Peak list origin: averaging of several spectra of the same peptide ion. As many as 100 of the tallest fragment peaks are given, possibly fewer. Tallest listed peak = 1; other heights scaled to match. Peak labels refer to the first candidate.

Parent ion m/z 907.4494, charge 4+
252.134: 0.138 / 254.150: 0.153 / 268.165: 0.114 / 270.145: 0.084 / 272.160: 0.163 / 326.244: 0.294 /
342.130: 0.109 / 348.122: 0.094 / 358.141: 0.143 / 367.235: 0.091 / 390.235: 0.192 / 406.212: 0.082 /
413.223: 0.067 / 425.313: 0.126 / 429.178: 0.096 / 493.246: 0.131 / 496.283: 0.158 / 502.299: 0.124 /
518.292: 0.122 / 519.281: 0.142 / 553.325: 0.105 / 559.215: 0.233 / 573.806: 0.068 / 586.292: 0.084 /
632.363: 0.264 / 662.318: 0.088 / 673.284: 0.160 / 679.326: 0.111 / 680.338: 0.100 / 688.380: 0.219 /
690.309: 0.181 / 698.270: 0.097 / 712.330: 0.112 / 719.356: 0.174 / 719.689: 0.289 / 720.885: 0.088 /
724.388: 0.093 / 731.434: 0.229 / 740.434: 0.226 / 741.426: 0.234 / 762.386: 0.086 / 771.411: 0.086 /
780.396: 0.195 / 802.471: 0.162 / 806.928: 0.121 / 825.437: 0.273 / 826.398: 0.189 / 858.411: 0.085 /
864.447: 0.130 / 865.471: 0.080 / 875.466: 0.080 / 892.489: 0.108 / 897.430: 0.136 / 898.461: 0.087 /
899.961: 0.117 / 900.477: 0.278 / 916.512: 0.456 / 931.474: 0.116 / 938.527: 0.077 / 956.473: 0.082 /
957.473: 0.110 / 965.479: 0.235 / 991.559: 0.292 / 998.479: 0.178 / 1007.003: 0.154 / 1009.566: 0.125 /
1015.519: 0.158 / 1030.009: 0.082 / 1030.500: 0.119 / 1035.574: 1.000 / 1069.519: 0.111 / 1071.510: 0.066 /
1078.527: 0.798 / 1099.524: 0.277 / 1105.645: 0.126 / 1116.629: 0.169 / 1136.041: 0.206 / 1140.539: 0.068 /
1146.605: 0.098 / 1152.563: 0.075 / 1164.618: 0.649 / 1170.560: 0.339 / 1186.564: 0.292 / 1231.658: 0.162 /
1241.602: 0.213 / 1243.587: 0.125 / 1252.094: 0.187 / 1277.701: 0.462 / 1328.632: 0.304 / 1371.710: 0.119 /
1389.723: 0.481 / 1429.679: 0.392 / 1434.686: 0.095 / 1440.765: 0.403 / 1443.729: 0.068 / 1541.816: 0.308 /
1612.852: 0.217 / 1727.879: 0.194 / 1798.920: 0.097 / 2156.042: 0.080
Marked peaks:
502.299 → y4
688.380 → y5 +W
825.437 → y6 +H
413.223 → y6^2
938.527 → y7 +I
1035.574 → y8 +P
518.292 → y8^2
1164.618 → y9 +E
1277.701 → y10 +I
1440.765 → y11 +Y
720.885 → y11^2
1541.816 → y12 +T
771.411 → y12^2
1612.852 → y13 +A
806.928 → y13^2
1727.879 → y14 +D
864.447 → y14^2
1798.920 → y15 +A
899.961 → y15^2
965.479 → y16^2 +M
1030.009 → y17^2 +E
2156.042 → y18 +P
1078.527 → y18^2
719.356 → y18^3
1136.041 → y19^2 +D
1186.564 → y20^2 +T
1252.094 → y21^2 +M
326.244 → b3 +VIL
425.313 → b4 +V
1146.605 → y9-H2O
573.806 → y9-H2O^2
956.473 → y16-H2O^2
1069.519 → y18-H2O^2
1434.686 → y25-NH3^2
724.388 → b7-H2O
252.134 → int PAT-H2O
270.145 → int PAT
342.130 → int DPE
348.122 → int MTD
358.141 → int PEM
429.178 → int PEMA
762.386 → int PIHWEV
719.689 → y18^3 iso1
1030.500 → y17^2 iso1
Top hit: VILVN(deam)SN(deam)PATIMTDPEMADATYIEPIHWEVVR - 0.99
Modified residues: deamidation on N5 and deamidation on N7
Elemental formula: C162H252N38O52S2
Theoretical neutral mass: 3625.7684 Da
Bonds covered: 20 of 31
Organism: Escherichia coli
Order not fixed by the main ion series: V1-L3, N5-I11, E29-R32

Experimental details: Source species: Escherichia coli. Dissociation method: HCD.